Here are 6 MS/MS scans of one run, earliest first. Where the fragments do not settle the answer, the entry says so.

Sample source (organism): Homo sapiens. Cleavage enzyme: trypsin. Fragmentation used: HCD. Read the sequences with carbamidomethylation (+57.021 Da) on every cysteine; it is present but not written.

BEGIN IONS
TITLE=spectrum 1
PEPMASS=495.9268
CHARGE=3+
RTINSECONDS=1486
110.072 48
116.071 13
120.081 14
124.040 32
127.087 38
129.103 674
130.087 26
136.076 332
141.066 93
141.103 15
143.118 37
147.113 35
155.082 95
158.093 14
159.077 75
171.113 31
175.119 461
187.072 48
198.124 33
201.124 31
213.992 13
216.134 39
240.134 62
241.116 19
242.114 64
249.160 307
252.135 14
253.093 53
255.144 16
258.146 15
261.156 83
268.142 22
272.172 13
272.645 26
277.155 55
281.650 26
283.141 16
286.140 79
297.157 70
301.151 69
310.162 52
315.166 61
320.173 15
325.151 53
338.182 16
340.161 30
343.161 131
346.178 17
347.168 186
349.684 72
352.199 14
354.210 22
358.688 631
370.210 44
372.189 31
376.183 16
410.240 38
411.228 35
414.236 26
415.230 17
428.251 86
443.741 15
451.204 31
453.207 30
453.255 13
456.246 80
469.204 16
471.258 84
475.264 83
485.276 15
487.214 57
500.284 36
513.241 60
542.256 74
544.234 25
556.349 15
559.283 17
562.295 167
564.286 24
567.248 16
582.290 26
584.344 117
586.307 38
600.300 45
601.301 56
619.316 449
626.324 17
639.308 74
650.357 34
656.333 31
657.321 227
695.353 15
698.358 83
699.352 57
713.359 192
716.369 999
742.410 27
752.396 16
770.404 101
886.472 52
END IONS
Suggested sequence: GEKGDLGLPGSKGDR (very high, 99%)
Formula: C61H104N20O23
Fragment assignments:
int. PG-CO 127.087
int. LG-CO 143.118
int. PG 155.082
y1-NH3 158.093
a2 159.077
int. LG 171.113
y1 175.119
b2 187.072
int. SK-H2O 198.124
int. SK 216.134
int. EK-H2O 240.134
int. PGS 242.114
int. EK 258.146
y5-H2O²⁺ 272.645
y5²⁺ 281.650
int. GDL 286.140
b3-H2O 297.157
int. KGD 301.151
y6²⁺ 310.162
b3 315.166
int. GDLG 343.161
y3 347.168
y7-H2O²⁺ 349.684
y7²⁺ 358.688
int. PGSK 370.210
b4 372.189
int. KGDL 414.236
y8²⁺ 415.230
y9²⁺ 443.741
b5-H2O 469.204
y4 475.264
b5 487.214
y10²⁺ 500.284
int. PGSKGD 542.256
y5 562.295
b6-H2O 582.290
y12²⁺ 586.307
b6 600.300
y6-H2O 601.301
y6 619.316
b7-H2O 639.308
y13²⁺ 650.357
b14²⁺ 656.333
b7 657.321
y7-H2O 698.358
y7 716.369
a8 742.410
b8-H2O 752.396
b8 770.404
y9 886.472

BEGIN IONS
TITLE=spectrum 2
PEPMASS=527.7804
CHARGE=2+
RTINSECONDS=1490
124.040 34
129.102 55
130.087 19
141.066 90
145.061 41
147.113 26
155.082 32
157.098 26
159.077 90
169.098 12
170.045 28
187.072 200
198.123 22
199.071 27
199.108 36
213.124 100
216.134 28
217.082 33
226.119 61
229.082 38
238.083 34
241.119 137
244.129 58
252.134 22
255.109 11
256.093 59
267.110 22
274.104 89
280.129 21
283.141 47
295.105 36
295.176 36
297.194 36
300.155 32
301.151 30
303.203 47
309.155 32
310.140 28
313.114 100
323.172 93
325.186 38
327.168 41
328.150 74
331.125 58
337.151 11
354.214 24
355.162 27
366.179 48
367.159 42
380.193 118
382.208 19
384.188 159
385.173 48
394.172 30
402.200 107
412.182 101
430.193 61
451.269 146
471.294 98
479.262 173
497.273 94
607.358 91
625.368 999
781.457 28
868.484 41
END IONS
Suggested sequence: GESGVPGPAGVK (very high, 99%)
Formula: C45H75N13O16
Fragment assignments:
y1-H2O 129.102
y1-NH3 130.087
int. SG 145.061
y1 147.113
int. PG 155.082
int. GV 157.098
a2 159.077
int. PA 169.098
b2 187.072
int. ES-H2O 199.071
int. ES 217.082
int. GPA 226.119
int. SGV 244.129
int. PGP 252.134
b3-H2O 256.093
b3 274.104
int. GPAG 283.141
y3 303.203
b4-H2O 313.114
int. PGPA 323.172
int. PAGV 325.186
b4 331.125
int. PGPAG 380.193
a5 402.200
b5-H2O 412.182
b5 430.193
y5 471.294
int. PGPAGV 479.262
y7 625.368
y9 781.457
y10 868.484

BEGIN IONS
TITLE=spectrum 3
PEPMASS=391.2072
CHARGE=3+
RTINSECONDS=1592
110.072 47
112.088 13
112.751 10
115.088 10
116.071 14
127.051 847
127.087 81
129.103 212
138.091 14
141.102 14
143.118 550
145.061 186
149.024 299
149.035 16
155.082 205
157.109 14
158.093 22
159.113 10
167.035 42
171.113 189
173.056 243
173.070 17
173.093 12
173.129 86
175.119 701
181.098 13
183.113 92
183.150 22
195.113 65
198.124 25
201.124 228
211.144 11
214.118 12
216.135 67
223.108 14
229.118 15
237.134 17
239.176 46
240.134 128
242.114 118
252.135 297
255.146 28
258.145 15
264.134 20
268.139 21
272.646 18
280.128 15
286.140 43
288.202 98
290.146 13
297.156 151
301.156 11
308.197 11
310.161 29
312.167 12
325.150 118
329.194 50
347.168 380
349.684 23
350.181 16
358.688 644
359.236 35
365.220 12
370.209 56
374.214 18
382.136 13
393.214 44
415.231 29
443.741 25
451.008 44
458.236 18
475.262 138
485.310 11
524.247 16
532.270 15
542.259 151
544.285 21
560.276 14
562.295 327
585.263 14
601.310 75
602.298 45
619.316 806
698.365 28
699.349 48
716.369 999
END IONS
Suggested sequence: GDLGLPGSKGDR (very high, 99%)
Formula: C48H82N16O18
Fragment assignments:
imm. R-NH3 112.088
int. PG-CO 127.087
int. LG-CO 143.118
a2 145.061
int. PG 155.082
y1-H2O 157.109
y1-NH3 158.093
int. LG 171.113
b2 173.056
y1 175.119
int. LP-CO 183.150
int. SK-H2O 198.124
int. DL-CO 201.124
int. LP 211.144
int. SK 216.135
int. DL 229.118
int. PGS 242.114
a3 258.145
y5-H2O²⁺ 272.646
b3 286.140
y2 290.146
y6-H2O²⁺ 301.156
y6²⁺ 310.161
b4-H2O 325.150
y3 347.168
y7-H2O²⁺ 349.684
y7²⁺ 358.688
int. PGSK 370.209
y8²⁺ 415.231
y9²⁺ 443.741
y4-NH3 458.236
y4 475.262
int. PGSKGD 542.259
y5-H2O 544.285
y5 562.295
y6-H2O 601.310
y6 619.316
y7-H2O 698.365
y7-NH3 699.349
y7 716.369

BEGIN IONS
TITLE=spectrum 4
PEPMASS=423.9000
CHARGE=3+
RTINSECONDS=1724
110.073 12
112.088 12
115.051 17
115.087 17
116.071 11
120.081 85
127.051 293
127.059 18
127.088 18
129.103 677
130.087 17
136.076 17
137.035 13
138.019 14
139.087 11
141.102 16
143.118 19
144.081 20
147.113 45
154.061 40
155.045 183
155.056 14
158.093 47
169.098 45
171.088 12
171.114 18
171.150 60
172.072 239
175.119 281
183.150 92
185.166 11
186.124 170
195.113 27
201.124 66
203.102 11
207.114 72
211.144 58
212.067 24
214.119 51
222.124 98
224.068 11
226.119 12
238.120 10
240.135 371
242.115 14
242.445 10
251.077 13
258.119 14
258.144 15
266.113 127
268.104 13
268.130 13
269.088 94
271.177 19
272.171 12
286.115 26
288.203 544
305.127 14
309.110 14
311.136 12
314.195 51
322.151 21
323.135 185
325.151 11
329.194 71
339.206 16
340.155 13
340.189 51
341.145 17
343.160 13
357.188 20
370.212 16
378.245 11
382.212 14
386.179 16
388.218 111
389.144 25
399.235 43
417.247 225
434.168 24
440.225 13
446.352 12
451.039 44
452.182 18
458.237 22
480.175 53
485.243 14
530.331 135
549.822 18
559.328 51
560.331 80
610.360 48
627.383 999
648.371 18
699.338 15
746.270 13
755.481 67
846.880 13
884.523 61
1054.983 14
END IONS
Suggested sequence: GNNVEKPLELR with an M+1 precursor (moderate, 70%) or GNN[Deamidated]VEKPLELR (very low, 20%)
A deamidated peptide is hard to tell from a heavier isotope of the unmodified one.
Fragment assignments (first sequence):
imm. R-NH3 112.088
b2-H2O 154.061
b2-NH3 155.045
y1-NH3 158.093
b2 172.072
y1 175.119
int. PL-CO 183.150
int. NV-CO 186.124
int. PL 211.144
int. NV 214.119
int. EK-H2O 240.135
a3 258.119
int. EK 258.144
b3-H2O 268.104
b3-NH3 269.088
y2-NH3 271.177
b3 286.115
y2 288.203
y5²⁺ 314.195
int. NVE-H2O 325.151
int. PLE 340.189
int. NVE 343.160
y6²⁺ 378.245
y3-H2O 399.235
y3 417.247
y4 530.331
y5-NH3 610.360
y5 627.383
y6 755.481
y7 884.523

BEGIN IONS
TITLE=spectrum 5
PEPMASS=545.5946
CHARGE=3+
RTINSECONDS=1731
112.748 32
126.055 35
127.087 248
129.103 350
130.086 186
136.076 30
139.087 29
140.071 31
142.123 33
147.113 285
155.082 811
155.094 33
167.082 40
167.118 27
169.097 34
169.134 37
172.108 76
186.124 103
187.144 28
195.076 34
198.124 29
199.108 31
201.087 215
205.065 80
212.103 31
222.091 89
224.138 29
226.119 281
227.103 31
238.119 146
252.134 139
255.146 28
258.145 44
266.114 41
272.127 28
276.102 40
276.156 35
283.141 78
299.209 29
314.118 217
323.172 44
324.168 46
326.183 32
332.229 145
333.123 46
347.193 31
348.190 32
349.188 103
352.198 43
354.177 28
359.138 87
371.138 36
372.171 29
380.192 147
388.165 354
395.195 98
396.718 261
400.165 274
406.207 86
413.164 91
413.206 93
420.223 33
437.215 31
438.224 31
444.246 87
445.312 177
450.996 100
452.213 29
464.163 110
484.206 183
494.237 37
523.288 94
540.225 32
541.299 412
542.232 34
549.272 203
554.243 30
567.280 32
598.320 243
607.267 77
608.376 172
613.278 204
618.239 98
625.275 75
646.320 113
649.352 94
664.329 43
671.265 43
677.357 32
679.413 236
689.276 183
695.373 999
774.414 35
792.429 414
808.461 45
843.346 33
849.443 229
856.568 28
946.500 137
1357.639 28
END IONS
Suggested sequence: GAM[Oxidation]GMPGAPGPPGPPAEK (very high, 98%)
Formula: C70H111N19O22S2
Fragment assignments:
y1-H2O 129.103
y1-NH3 130.086
y1 147.113
b3-CH4SO 212.103
int. PGA 226.119
int. PGP 252.134
y2-H2O 258.145
b3 276.102
y2 276.156
int. GAPG 283.141
int. PGAP 323.172
b4 333.123
y3 347.193
y7²⁺ 348.190
int. PGPP 349.188
int. PGAPG 380.192
int. PPAE 395.195
y8²⁺ 396.718
b5-CH4SO 400.165
int. PGPPG 406.207
int. PGPPA 420.223
y4 444.246
b5 464.163
y5-H2O 523.288
y5 541.299
int. PGPPAE 549.272
b7-CH4SO 554.243
y6 598.320
b7 618.239
b8-CH4SO 625.275
b8-H2O 671.265
y7-H2O 677.357
b8 689.276
y7 695.373
y8-H2O 774.414
y8 792.429
b10 843.346
y9 849.443
y10 946.500

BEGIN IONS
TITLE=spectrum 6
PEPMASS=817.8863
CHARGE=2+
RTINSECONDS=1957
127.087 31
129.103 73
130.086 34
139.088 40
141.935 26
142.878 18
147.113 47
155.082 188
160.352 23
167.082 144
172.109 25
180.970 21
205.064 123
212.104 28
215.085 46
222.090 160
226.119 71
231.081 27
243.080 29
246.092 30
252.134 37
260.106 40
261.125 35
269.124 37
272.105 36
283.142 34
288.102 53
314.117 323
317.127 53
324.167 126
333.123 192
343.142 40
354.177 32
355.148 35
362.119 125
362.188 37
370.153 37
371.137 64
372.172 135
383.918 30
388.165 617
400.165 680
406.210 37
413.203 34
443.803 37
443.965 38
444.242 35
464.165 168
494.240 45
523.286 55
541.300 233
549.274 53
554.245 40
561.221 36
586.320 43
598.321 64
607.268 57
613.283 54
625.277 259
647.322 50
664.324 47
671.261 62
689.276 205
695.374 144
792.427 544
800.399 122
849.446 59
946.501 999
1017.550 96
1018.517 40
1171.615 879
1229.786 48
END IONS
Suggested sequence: GAMGM[Oxidation]PGAPGPPGPPAEK (very high, 98%)
Formula: C70H111N19O22S2
Fragment assignments:
int. PG-CO 127.087
y1-H2O 129.103
y1-NH3 130.086
y1 147.113
int. PG 155.082
int. GM[Oxidation] 205.064
int. PGA 226.119
int. PGP 252.134
b3 260.106
int. GAPG 283.142
b4 317.127
b5-CH4SO 400.165
int. PGPPG 406.210
y4 444.242
b5 464.165
y5-H2O 523.286
y5 541.300
b7-CH4SO 554.245
b6 561.221
y6 598.321
b8-CH4SO 625.277
b8-H2O 671.261
b8 689.276
y7 695.374
y8 792.427
y9 849.446
y10 946.501
y13 1171.615